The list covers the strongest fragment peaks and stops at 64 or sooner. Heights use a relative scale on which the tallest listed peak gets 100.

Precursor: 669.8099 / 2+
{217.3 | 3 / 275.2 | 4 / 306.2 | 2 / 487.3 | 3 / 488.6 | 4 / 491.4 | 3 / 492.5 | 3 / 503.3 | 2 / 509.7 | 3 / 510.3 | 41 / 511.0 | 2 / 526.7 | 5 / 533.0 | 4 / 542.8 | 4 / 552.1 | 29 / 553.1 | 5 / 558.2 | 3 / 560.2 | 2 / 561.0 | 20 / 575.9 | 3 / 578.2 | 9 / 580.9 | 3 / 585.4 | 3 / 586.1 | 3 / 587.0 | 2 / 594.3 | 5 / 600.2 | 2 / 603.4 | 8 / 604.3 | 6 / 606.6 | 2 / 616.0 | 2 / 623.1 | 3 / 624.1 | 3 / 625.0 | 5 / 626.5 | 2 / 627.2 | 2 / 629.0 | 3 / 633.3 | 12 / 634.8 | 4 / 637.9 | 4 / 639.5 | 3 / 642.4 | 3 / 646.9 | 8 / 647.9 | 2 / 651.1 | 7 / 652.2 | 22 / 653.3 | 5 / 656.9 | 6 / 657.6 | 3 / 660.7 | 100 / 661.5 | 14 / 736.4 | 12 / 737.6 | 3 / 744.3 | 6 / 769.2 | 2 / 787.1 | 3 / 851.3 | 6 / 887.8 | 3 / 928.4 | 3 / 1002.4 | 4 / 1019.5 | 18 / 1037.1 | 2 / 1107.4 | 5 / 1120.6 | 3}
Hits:
1. FATPADGTSGQMR (prob. 99%)
Molecular formula: C55H87N17O20S; Mass error: +1.4 ppm; Explained intensity: 55%; Bond coverage: 7 of 12; Protein: Extracellular metalloproteinase (M408DRAFT_93800, A0A0C3BBV4); Position in protein: 371-383; Taxon: Serendipita vermifera; Specificity: one end was not made by the enzyme
Fragment annotation: 306.2 = y(2), 491.4 = y(4), 578.2 = y(5), 736.4 = y(7), 851.3 = y(8), 1019.5 = y(10), 510.3 = y(10)^2, 1120.6 = y(11), 561.0 = y(11)^2, 603.4 = b(6), 552.1 = y(11)-H2O^2, 585.4 = b(6)-H2O, 642.4 = b(7)-H2O, 660.7 = precursor-H2O^2, 737.6 = y(7)+i

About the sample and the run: The sample originates from Serendipita vermifera MAFF 305830. Sample details: method: 2D LC-MS/MS, LTQ Orbitrap. The digest was prepared with trypsin. Expect fragment mass errors of up to 0.5 m/z.